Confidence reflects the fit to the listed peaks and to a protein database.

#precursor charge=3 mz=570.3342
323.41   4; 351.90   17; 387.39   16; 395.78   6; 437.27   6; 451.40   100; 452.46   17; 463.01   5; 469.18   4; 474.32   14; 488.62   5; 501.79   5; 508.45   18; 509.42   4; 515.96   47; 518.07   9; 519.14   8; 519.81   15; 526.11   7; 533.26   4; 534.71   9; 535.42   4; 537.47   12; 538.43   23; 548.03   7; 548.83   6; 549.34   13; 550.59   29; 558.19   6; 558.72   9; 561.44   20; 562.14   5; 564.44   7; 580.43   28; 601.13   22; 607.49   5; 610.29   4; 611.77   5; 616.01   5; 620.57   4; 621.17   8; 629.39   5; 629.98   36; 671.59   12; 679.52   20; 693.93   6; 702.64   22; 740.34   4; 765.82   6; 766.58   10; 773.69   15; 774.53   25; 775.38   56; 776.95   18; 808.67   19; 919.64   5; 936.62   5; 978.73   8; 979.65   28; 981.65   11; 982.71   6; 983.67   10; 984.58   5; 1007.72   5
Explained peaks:
  550.59 y2 +VK[TMTpro]
  679.52 y3 +E
  808.67 y4 +E
  936.62 y5 +Q
  469.18 y5^2
  1007.72 y6 +A
  702.64 b3 +[TMTpro]-FLH
  351.90 b3^2
  773.69 b4 +A
  387.39 b4^2
  515.96 b6^2 +QE
  580.43 b7^2 +E
  919.64 y5-17
  537.47 a2
  451.40 y1 or b5^2
Candidate: [TMTpro]-FLHAQEEVK[TMTpro] - 99%
PTMs: a TMTpro tag on the N-terminus and a TMTpro tag on K9
Elemental formula: C66[13C]14H127N15[15N]4O21
Error: +0.2 ppm
Matched intensity: 39%
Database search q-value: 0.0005
Organism: Mus musculus

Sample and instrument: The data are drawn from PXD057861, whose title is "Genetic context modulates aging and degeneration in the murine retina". Organism(s): Mus musculus. Cleaved with trypsin. Spectra were recorded on Orbitrap Eclipse using CID fragmentation. Fragment m/z values are accurate only to about 0.5.